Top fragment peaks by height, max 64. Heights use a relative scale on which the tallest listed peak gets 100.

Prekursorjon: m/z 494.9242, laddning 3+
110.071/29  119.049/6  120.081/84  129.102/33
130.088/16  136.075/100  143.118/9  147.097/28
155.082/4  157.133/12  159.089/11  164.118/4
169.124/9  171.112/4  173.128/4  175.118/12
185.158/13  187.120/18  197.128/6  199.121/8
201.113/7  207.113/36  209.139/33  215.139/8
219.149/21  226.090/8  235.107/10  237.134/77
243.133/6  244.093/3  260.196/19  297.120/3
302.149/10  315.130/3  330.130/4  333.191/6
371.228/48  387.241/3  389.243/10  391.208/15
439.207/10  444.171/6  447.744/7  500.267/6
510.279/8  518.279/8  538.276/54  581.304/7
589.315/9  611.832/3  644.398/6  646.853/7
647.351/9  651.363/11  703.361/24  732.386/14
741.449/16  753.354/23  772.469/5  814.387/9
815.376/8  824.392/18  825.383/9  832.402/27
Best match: HVPGFIENAEELK
Estimated confidence: confident
PTMs: none; Chemical formula: C67H103N17O21; Bond coverage: 9 of 12; Measured neutral mass: 1481.751 Da
Matched peaks: {"y2": 260.196, "y3": 389.243, "y4": 518.279, "y5": 589.315, "y6": 703.361, "y7": 832.402, "b2": 237.134, "b4": 391.208, "b5": 538.276, "b6": 651.363, "y1-H2O": 129.102, "y1-NH3": 130.088, "y3-H2O": 371.228, "y4-H2O": 500.267, "y7-H2O": 814.387, "y7-NH3": 815.376, "a2": 209.139, "a5": 510.279, "int PG": 155.082, "int VP": 197.128, "int IE-CO": 215.139, "int IE": 243.133, "int EN": 244.093, "int ENA-H2O": 297.120, "int PGF": 302.149, "int ENA": 315.130, "int AEE": 330.130, "int ENAE": 444.171, "imm(H)": 110.071, "imm(F)": 120.081}

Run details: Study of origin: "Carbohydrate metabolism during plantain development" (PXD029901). The sample was prepared from Musa AAB Group. Conditions of this sample: material: fruit pulp; extract: phenol extraction, ammonium acetate precipitation, tryptic digest. Protein cleavage by trypsin. Data acquired on Q Exactive.